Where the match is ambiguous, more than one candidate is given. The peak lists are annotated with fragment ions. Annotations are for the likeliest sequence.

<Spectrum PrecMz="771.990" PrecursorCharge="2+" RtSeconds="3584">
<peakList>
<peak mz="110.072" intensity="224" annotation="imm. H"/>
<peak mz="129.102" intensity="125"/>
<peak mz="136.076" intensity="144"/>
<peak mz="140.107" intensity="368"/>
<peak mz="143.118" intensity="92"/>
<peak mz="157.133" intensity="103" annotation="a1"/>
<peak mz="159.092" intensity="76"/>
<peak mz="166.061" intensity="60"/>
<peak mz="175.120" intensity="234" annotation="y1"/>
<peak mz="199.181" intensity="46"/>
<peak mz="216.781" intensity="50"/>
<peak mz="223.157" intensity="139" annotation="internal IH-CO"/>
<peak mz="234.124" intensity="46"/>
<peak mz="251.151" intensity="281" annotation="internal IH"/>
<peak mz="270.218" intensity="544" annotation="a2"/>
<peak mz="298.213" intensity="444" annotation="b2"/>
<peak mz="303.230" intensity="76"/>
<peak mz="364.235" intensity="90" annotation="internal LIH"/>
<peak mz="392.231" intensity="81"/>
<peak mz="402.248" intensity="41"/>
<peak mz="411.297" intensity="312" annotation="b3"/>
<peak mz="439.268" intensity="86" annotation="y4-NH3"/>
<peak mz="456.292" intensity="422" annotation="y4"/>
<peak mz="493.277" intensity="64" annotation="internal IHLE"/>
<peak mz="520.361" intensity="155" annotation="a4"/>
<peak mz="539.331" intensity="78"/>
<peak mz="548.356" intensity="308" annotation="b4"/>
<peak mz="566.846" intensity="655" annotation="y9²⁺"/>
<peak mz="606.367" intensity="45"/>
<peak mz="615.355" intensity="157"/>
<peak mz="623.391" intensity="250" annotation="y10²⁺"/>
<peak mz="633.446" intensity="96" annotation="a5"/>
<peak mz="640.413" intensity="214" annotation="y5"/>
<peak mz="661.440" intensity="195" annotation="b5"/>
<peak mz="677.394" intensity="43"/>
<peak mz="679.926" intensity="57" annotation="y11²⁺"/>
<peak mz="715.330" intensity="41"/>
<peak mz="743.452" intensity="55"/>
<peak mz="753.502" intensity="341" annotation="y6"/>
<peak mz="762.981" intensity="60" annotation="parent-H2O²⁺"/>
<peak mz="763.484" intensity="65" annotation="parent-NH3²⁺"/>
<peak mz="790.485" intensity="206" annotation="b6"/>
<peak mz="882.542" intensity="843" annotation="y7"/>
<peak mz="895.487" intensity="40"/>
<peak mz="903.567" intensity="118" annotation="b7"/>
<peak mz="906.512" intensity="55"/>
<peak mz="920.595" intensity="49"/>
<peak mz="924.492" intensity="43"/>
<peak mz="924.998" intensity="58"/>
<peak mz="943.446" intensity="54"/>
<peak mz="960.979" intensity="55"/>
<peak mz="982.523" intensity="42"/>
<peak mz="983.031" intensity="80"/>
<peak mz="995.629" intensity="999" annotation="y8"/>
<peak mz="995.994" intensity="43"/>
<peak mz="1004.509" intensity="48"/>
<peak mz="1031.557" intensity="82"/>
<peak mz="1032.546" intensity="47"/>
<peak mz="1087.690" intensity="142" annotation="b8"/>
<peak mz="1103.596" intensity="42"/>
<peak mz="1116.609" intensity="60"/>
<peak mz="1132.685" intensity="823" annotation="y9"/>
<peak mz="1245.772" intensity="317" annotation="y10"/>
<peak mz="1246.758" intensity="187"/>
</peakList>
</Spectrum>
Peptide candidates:
- K[+56.0262]LIHLEIK[+56.0262]PAIR [0.90]
Modifications: propionylation on K1 and propionylation on K8 | Calculated mass: 1541.9657 Da | Bonds covered: 9 of 11 | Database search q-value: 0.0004 | Observed mass: 1541.965 Da

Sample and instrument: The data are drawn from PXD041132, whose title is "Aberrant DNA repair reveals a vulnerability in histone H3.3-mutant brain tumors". The sample comes from Homo sapiens. Proteolysis: trypsin. How were the spectra acquired? On Q Exactive HF, using HCD.